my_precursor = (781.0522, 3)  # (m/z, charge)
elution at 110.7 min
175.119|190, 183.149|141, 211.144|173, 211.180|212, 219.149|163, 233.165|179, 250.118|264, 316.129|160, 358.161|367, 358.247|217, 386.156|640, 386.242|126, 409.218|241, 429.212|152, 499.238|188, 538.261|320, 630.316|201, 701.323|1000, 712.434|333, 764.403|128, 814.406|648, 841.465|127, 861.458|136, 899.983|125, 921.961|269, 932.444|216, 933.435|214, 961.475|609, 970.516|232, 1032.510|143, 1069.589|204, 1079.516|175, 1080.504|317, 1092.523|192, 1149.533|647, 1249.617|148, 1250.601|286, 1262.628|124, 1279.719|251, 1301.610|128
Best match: no peptide assigned
Measured neutral mass: 2340.135 Da

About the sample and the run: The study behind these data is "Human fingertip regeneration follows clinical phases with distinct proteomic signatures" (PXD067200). Biological source: Homo sapiens. Sample details: material: wound fluid; clinical group: fingertip amputation wound; treatment: silicone finger cap. Digestion of the proteins employed trypsin. The data come from Q Exactive HF.